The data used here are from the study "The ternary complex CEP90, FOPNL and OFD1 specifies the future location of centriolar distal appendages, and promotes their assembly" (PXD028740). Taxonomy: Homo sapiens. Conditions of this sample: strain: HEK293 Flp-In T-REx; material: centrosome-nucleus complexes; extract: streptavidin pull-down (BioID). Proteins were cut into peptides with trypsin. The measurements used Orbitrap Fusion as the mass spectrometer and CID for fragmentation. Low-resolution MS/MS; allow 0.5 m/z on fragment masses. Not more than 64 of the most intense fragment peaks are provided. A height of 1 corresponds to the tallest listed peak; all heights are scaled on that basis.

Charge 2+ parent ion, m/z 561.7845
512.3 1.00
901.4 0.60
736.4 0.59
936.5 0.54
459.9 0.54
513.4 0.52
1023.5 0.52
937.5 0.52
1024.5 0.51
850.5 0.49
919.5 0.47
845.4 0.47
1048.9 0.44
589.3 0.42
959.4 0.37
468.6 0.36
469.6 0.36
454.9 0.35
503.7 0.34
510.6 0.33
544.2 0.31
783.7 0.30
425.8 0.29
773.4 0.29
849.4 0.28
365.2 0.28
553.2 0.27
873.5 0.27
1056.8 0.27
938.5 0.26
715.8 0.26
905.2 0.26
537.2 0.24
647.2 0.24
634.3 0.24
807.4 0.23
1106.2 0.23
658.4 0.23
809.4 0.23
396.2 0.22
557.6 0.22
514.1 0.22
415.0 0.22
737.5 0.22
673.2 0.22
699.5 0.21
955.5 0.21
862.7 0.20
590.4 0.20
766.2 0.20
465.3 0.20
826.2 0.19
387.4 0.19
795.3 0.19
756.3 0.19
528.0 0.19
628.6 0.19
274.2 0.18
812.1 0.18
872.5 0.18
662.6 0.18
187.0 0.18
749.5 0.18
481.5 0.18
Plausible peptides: {"VSSLM[Oxidation]WEVR": "near certain, 99%"}
Formula: C49H79N13O15S | Calculated mass: 1121.5539 Da | Share of listed intensity explained: 23% | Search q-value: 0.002 | Organism: Homo sapiens | Precursor neutral mass: 1121.554 Da | Residues the ladder does not order: S3-L4, W6-R9
Ions assigned:
| m/z | ion |
|---|---|
| 187.0 | b2 |
| 274.2 | y2 or b3 |
| 468.6 | y7++ |
| 512.3 | y8++ |
| 589.3 | y4 |
| 590.4 | y4 iso1 |
| 736.4 | y5 |
| 737.5 | y5 iso1 |
| 849.4 | b7 or y6 |
| 936.5 | y7 |
| 1023.5 | y8 |